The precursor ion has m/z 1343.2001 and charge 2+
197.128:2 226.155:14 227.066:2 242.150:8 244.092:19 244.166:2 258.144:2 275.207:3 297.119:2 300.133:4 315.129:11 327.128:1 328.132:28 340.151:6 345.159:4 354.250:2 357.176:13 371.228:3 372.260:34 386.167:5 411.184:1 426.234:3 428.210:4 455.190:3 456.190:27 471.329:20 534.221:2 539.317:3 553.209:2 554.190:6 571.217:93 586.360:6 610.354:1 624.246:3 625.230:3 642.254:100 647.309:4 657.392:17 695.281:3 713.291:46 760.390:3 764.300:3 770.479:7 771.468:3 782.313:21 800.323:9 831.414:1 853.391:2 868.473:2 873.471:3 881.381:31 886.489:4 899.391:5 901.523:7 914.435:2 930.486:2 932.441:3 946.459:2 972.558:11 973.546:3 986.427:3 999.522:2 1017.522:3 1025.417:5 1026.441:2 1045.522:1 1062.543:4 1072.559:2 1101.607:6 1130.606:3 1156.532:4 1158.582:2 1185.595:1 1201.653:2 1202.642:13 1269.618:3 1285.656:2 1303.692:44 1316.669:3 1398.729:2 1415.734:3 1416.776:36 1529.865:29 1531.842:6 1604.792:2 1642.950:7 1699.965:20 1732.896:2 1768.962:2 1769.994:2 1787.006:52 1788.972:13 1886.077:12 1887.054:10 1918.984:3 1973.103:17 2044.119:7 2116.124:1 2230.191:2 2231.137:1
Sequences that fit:
  C(pyrocam)ALQDAASVSGLLITTEAMIADVPKK (0.70)
Precursor neutral mass: 2684.386 Da
Fragment annotation:
197.128 → internal VP
226.155 → internal PK
242.150 → internal LQ
244.092 → internal QD
258.144 → internal ASV
275.207 → y2
300.133 → a3
315.129 → internal QDA
328.132 → b3
354.250 → y3-H2O
357.176 → internal LQD
371.228 → internal SGLL
372.260 → y3
386.167 → internal QDAA
456.190 → b4
471.329 → y4
553.209 → b5-H2O
554.190 → b5-NH3
571.217 → b5
586.360 → y5
624.246 → b6-H2O
625.230 → b6-NH3
642.254 → b6
657.392 → y6
695.281 → b7-H2O
713.291 → b7
770.479 → y7
782.313 → b8-H2O
800.323 → b8
881.381 → b9-H2O
899.391 → b9
901.523 → y8
972.558 → y9
986.427 → b10
1101.607 → y10
1156.532 → b12
1202.642 → y11
1269.618 → b13
1303.692 → y12
1416.776 → y13
1529.865 → y14
1642.950 → y15
1699.965 → y16
1768.962 → y17-H2O
1769.994 → y17-NH3
1787.006 → y17
1886.077 → y18
1973.103 → y19
2044.119 → y20
2230.191 → y22

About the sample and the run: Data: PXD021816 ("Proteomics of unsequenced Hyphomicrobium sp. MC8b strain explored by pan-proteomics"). The sample analysed here came from Hyphomicrobium sp. MC8b. Experimental condition: strain: MC8b; material: cells; medium: mineral minimal medium; time: exponential phase; genome: PRJEB40967. The protease here was trypsin. Instrument for these spectra: Q Exactive HF.